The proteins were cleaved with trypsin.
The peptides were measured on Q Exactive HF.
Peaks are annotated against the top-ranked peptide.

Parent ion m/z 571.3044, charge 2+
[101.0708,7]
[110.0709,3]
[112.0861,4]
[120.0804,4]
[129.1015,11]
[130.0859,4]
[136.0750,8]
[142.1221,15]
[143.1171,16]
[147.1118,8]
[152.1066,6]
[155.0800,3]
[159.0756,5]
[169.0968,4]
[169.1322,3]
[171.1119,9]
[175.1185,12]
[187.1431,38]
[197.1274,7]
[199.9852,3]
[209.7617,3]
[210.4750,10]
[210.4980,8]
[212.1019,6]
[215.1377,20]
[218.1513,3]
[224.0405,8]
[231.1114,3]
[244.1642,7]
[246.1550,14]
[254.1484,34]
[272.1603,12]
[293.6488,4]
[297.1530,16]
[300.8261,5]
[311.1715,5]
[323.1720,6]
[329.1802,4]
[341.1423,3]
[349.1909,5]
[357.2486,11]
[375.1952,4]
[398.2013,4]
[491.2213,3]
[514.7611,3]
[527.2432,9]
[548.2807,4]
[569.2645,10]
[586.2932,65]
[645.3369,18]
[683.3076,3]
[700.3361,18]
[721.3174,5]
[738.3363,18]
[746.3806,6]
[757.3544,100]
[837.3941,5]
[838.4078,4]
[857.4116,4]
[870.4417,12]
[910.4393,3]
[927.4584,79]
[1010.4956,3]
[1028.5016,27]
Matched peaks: y1+ +R (175.12); y2+ +A (246.16); y3+ +E (375.20); y5+ +PN (586.29); y5++ (293.65); y6+ +N (700.34); y7+ +G (757.35); y8+ +I (870.44); y9+ +G (927.46); y10+ +T (1028.50); y10++ (514.76); b2+ +IT (215.14); b3+ +G (272.16); y5-NH3+ (569.26); y6-NH3+ (683.31); y9-NH3+ (910.44); y10-H2O+ (1010.50); b2-H2O+ (197.13); b3-H2O+ (254.15); a2+ (187.14); a3+ (244.16); int GI-CO (143.12); int TG (159.08); int GI (171.11); int NP (212.10); int TGIG (329.18); int PNE (341.14); Imm-R-NH3 (112.09)
Peptide matches:
1) ITGIGNPNEAR (almost certain, 99%)
Error: +4.8 ppm
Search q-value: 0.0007
Order not shown by the fragments: P7-N8